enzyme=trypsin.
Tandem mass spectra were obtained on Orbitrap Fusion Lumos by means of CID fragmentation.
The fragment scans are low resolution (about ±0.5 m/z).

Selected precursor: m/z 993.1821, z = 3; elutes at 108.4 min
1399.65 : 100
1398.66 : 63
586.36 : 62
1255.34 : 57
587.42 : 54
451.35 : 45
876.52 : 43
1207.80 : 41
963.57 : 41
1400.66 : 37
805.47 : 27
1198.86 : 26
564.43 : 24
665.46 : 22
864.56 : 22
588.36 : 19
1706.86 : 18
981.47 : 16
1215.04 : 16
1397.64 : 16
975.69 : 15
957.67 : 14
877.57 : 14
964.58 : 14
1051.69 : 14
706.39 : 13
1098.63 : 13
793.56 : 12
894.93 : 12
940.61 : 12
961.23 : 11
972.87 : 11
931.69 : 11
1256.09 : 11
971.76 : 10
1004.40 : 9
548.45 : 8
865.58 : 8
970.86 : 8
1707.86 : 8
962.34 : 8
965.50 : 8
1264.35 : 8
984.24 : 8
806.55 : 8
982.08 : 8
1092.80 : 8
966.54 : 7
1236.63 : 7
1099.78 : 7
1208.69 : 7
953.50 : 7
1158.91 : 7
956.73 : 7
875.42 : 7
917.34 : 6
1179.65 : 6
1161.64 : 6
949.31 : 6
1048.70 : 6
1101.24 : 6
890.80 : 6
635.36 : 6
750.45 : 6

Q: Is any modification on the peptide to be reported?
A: Yes, the following: a TMTpro tag on the N-terminus, carbamidomethylation on C13 and a TMTpro tag on K23.

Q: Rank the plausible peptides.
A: (tmtpro)-AGMAAVASPTSNC(cam)DLESFAQTLK(tmtpro)
Posterior probability: 99%

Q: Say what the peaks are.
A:
* 1255.34 = b22-H2O++
* 451.35 = y1
* 876.52 = b7
* 1207.80 = y20++ or b21++
* 963.57 = b8
* 805.47 = b6
* 1198.86 = y20-H2O++ or b21-H2O++
* 564.43 = y2
* 665.46 = y3
* 864.56 = y5
* 877.57 = b7 isotope
* 964.58 = b8 isotope
* 1051.69 = y16++
* 706.39 = b5
* 1098.63 = y7
* 793.56 = y4
* 940.61 = b16++
* 931.69 = b16-H2O++
* 1264.35 = b22++ or y21-H2O++
* 984.24 = b17++
* 806.55 = b6 isotope
* 1099.78 = y7 isotope
* 1161.64 = b10
* 1048.70 = b18-H2O++
* 635.36 = b4

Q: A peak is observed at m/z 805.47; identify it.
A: The ion b6 accounts for m/z 805.47: the first 6 residues (AGMAAV), charge 1+.

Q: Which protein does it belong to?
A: Arachidonate--CoA ligase (Slc27a4, A6JTS4), residues 548 to 570.